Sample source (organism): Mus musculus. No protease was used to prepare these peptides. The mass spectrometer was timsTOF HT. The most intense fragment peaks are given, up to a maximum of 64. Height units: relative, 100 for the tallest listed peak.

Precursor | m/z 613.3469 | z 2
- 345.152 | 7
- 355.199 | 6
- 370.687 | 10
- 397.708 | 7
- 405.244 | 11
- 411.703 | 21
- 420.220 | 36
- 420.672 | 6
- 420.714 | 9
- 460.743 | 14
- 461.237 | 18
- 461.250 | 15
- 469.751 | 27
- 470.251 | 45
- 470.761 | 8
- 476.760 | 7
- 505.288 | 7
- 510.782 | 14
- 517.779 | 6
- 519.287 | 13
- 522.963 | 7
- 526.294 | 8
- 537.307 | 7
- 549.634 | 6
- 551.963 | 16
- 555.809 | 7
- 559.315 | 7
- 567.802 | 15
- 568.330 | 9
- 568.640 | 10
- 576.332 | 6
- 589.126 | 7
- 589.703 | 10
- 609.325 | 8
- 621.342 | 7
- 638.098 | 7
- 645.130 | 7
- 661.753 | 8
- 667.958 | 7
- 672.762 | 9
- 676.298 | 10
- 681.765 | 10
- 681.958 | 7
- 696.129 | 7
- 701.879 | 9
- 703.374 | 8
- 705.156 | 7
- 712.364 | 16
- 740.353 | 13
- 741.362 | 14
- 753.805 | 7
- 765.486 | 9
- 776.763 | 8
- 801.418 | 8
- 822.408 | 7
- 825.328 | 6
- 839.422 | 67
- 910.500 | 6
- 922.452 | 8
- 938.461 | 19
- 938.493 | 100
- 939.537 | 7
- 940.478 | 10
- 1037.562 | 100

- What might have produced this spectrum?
  PKEQQEVVVLG (prob. 0.98)

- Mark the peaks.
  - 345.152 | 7 [unknown]
- 355.199 | 6 [b(3)]
- 370.687 | 10 [b(6)^2]
- 397.708 | 7 [unknown]
- 405.244 | 11 [unknown]
- 411.703 | 21 [b(7)-NH3^2]
- 420.220 | 36 [b(7)^2]
- 420.672 | 6 [unknown]
- 420.714 | 9 [unknown]
- 460.743 | 14 [b(8)-H2O^2]
- 461.237 | 18 [b(8)-NH3^2]
- 461.250 | 15 [unknown]
- 469.751 | 27 [b(8)^2]
- 470.251 | 45 [unknown]
- 470.761 | 8 [unknown]
- 476.760 | 7 [unknown]
- 505.288 | 7 [unknown]
- 510.782 | 14 [unknown]
- 517.779 | 6 [unknown]
- 519.287 | 13 [b(9)^2]
- 522.963 | 7 [unknown]
- 526.294 | 8 [unknown]
- 537.307 | 7 [unknown]
- 549.634 | 6 [unknown]
- 551.963 | 16 [unknown]
- 555.809 | 7 [y(10)-H2O^2]
- 559.315 | 7 [unknown]
- 567.802 | 15 [unknown]
- 568.330 | 9 [unknown]
- 568.640 | 10 [unknown]
- 576.332 | 6 [unknown]
- 589.126 | 7 [unknown]
- 589.703 | 10 [unknown]
- 609.325 | 8 [unknown]
- 621.342 | 7 [unknown]
- 638.098 | 7 [unknown]
- 645.130 | 7 [unknown]
- 661.753 | 8 [unknown]
- 667.958 | 7 [unknown]
- 672.762 | 9 [unknown]
- 676.298 | 10 [unknown]
- 681.765 | 10 [unknown]
- 681.958 | 7 [unknown]
- 696.129 | 7 [unknown]
- 701.879 | 9 [unknown]
- 703.374 | 8 [unknown]
- 705.156 | 7 [unknown]
- 712.364 | 16 [a(6)]
- 740.353 | 13 [b(6)]
- 741.362 | 14 [unknown]
- 753.805 | 7 [unknown]
- 765.486 | 9 [unknown]
- 776.763 | 8 [unknown]
- 801.418 | 8 [unknown]
- 822.408 | 7 [b(7)-NH3]
- 825.328 | 6 [unknown]
- 839.422 | 67 [b(7)]
- 910.500 | 6 [a(8)]
- 922.452 | 8 [unknown]
- 938.461 | 19 [unknown]
- 938.493 | 100 [b(8)]
- 939.537 | 7 [unknown]
- 940.478 | 10 [unknown]
- 1037.562 | 100 [b(9)]

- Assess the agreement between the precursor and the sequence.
  Since the calculated m/z is 613.3430, the error works out to +6.4 ppm.

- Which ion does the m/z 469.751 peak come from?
  m/z 469.751 corresponds to b(8)^2, i.e. the first 8 residues (PKEQQEVV), charge 2+.